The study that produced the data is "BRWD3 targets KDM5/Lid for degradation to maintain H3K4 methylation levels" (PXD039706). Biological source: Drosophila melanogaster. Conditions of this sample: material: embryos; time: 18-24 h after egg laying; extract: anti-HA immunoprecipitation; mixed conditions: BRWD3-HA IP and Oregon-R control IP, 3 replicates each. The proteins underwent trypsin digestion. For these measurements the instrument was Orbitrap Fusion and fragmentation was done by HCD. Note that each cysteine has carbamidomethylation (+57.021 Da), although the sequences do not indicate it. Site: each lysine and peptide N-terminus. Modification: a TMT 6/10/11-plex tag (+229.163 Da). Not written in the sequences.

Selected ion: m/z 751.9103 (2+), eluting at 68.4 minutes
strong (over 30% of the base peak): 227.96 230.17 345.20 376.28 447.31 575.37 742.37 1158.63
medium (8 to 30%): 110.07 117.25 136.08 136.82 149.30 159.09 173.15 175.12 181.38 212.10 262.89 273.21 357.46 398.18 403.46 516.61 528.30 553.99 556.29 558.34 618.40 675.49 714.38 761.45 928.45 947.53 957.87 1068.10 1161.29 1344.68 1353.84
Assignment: DPNWWQAK (99%)
Molecular formula: C65[13C]8H105N15[15N]2O17 | Monoisotopic mass: 1501.8083 Da | Error: -1.5 ppm | Bonds covered: 6 of 7 | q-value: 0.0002
Labelled peaks: {"y1": 376.28, "y2": 447.31, "y3": 575.37, "y4": 761.45, "y5": 947.53, "y7": 1158.63, "b1": 345.20, "b3": 556.29, "b4": 742.37, "b5": 928.45, "y3-NH3": 558.34, "a3": 528.30, "a4": 714.38, "internal PN": 212.10, "internal PNW": 398.18, "imm. W": 159.09, "cleaved tag": 230.17}